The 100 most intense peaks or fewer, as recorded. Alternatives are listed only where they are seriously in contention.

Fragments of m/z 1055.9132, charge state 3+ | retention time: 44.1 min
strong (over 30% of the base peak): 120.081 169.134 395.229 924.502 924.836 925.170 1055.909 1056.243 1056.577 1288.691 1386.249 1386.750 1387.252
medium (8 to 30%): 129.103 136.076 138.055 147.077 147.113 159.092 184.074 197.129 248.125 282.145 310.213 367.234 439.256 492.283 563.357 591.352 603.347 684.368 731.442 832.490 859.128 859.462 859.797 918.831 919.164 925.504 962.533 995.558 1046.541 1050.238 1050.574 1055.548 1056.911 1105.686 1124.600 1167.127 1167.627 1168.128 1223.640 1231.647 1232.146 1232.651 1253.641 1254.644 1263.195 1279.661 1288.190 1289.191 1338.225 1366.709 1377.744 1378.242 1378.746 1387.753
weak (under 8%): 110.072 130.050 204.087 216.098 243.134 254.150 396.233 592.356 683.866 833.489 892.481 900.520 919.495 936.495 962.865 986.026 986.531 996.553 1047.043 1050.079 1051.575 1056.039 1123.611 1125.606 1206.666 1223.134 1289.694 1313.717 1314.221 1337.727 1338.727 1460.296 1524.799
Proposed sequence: [-17.0265]-QGLLPVLESFKVSFLSALEEYTKKLNTQ - 99%
Modified residues: cyclisation to pyroglutamate on the N-terminus
Monoisotopic mass: 3164.7009 Da
Cleavages seen: 20 of 27
From protein: Apolipoprotein A-I (APOA1, P02647)
Species: Homo sapiens
Observed mass: 3164.718 Da
Residues whose order the peaks leave open: Q1-L3, S13-L15, S16-A17, K24-N26
Fragment ions: 120.081 [imm F], 130.050 [y1-17], 136.076 [imm Y], 147.077 [y1], 169.134 [int(PV-28)], 197.129 [int(PV)], 216.098 [int(NT)], 243.134 [int(LE)], 248.125 [y2], 254.150 [a3], 282.145 [b3], 310.213 [int(LPV)], 367.234 [a4], 395.229 [b4], 396.233 [b4 isotope], 439.256 [int(PVLE)], 492.283 [b5], 563.357 [a6], 591.352 [b6], 592.356 [b6 isotope], 603.347 [y5], 683.866 [y11^2], 731.442 [y6], 832.490 [y7], 833.489 [y7 isotope], 936.495 [y16^2], 986.026 [y17^2], 986.531 [y17^2 isotope], 995.558 [y8], 996.553 [y8 isotope], 1050.079 [y18^2], 1050.238 [prec-17^3], 1050.574 [prec-17^3 isotope], 1055.909 [prec^3], 1056.243 [prec^3 isotope], 1056.577 [prec^3 2nd isotope], 1056.911 [prec^3 3rd isotope], 1123.611 [y19^2], 1124.600 [y9], 1125.606 [y9 isotope], 1167.127 [y20^2], 1167.627 [b21^2], 1168.128 [b21^2 isotope], 1223.134 [y21-17^2], 1223.640 [y21-17^2 isotope], 1231.647 [y21^2], 1232.146 [y21^2 isotope], 1232.651 [y21^2 2nd isotope], 1253.641 [y10], 1254.644 [y10 isotope], 1288.190 [y22^2], 1288.691 [y22^2 isotope], 1289.191 [y22^2 2nd isotope], 1289.694 [y22^2 3rd isotope], 1337.727 [y23^2], 1338.225 [y23^2 isotope], 1338.727 [y23^2 2nd isotope], 1377.744 [y24-17^2], 1378.242 [y24-17^2 isotope], 1378.746 [y24-17^2 2nd isotope], 1386.249 [y24^2], 1386.750 [y24^2 isotope], 1387.252 [y24^2 2nd isotope], 1387.753 [y24^2 3rd isotope], 1524.799 [y13]

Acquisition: Taxon: Homo sapiens. Recorded for this sample: material: blood plasma; clinical group: obesity; extract: undepleted plasma digest. Peptides were fragmented with HCD.